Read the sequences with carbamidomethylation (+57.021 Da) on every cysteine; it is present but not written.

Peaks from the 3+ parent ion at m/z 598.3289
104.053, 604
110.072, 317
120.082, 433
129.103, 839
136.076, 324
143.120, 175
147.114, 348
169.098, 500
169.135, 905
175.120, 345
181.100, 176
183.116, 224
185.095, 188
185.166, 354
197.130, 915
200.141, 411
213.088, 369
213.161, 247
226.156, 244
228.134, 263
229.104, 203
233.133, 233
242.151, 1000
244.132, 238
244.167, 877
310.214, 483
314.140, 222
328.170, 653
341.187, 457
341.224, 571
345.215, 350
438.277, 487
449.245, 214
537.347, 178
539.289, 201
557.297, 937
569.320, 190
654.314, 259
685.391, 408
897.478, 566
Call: MPVLQVIDPDKPDTPK (confidence 0.99)
Monoisotopic mass: 1791.9441 Da | Mass error: +11.6 ppm | Matched intensity: 54% | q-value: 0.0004 | Observed mass: 1791.965 Da
Matched peaks:
y1+	147.114
y2+	244.167
y3+	345.215
y5+	557.297
y6+	685.391
y8+	897.478
y8++	449.245
b2+	229.104
b3+	328.170
b5+	569.320
y1-H2O+	129.103
y2-H2O+	226.156
y5-H2O+	539.289
int PVL	310.214
int PDK	341.187
int VLQ	341.224
int PVLQ	438.277
int PVLQV	537.347
int PDKPDT	654.314
immonium M	104.053

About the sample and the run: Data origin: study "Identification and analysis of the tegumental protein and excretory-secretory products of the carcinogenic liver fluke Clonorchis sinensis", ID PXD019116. The study's record names Rattus norvegicus and Clonorchis sinensis. Sample details: time: adult stage. Digestion protease: trypsin. Mass spectrometer: LTQ Orbitrap Elite.